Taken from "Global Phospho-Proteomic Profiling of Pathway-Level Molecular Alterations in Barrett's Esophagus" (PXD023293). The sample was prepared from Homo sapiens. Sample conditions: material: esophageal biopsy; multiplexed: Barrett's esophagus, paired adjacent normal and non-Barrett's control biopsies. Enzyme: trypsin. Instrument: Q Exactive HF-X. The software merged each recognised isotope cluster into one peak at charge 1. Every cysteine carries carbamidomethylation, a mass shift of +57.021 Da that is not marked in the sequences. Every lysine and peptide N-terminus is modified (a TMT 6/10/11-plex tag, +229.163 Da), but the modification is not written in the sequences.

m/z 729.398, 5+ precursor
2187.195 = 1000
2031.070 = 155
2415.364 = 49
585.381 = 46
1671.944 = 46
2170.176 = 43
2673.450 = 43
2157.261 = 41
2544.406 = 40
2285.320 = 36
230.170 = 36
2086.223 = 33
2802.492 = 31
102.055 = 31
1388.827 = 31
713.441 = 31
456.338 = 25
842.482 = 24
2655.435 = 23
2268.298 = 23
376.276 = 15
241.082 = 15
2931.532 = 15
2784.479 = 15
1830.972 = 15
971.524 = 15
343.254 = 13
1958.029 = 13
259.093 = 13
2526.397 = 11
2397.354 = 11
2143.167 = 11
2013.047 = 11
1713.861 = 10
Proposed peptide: ILEQEEEEEQAGKPGEPSKKEEGR, 90%
PTMs: only the fixed ones | Theoretical neutral mass: 3641.9560 Da | Explained intensity: 25% | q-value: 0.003 | Protein: Serrate RNA effector molecule homolog (SRRT, Q9BXP5) | Location: 267-290 | Measured neutral mass: 3641.954 Da | Order not shown by the fragments: G12-K13, P14-E16, P17-R24
Peak annotations: {"y8": 1388.827, "y11": 1671.944, "y13": 2086.223, "y14": 2157.261, "y15": 2285.320, "b1": 343.254, "b2": 456.338, "b3": 585.381, "b4": 713.441, "b5": 842.482, "b6": 971.524, "y15-NH3": 2268.298, "y16-NH3": 2397.354, "y17-NH3": 2526.397, "y18-NH3": 2655.435, "y19-NH3": 2784.479, "Imm-E": 102.055, "intact tag": 230.170}